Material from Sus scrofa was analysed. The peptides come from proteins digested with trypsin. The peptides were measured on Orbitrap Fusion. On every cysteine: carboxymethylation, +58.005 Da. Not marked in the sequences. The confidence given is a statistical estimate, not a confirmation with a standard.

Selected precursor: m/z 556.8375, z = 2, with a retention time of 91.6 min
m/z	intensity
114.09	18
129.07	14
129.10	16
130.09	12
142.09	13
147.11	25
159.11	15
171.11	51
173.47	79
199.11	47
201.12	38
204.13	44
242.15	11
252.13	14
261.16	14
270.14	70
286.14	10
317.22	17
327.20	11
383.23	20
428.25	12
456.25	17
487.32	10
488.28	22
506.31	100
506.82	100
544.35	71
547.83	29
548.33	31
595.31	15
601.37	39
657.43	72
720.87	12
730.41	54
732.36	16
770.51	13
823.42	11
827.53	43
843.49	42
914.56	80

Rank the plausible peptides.
TPSGLLGGLLGK (99%)

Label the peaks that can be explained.
147.11 y1, 204.13 y2, 317.22 y3, 487.32 y5, 544.35 y6, 657.43 y7, 770.51 y8, 827.53 y9, 914.56 y10, 506.31 y11(2+), 199.11 b2, 286.14 b3, 456.25 b5, 129.10 y1-H2O, 130.09 y1-NH3, 171.11 a2, 428.25 a5, 547.83 precursor-H2O(2+), 548.33 precursor-NH3(2+), 506.82 y11(2+) isotope